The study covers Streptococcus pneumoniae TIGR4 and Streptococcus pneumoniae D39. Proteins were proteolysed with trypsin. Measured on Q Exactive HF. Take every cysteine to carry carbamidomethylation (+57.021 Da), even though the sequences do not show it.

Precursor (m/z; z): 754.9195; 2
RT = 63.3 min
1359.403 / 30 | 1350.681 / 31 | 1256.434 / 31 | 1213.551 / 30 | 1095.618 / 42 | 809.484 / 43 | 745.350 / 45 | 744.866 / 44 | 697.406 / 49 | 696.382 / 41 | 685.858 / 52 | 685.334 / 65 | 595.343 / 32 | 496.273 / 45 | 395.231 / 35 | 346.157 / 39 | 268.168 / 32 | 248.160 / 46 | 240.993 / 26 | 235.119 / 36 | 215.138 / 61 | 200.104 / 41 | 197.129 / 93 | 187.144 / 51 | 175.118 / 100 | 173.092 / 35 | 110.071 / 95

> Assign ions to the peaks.
248.160: y(2)
395.231: y(3)
496.273: y(4)
595.343: y(5)
696.382: y(6)
809.484: y(7)
1095.618: y(10)
215.138: b(2)
197.129: b(2)-H2O
268.168: b(3)-H2O
187.144: a(2)
173.092: int(TA)
200.104: int(AQ)

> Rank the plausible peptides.
LTAQTGQITVTFTK
Probability: 99%

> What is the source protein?
Cytoskeleton protein RodZ (rodZ, Q8DMX7, Streptococcus pneumoniae), residues 262 to 275.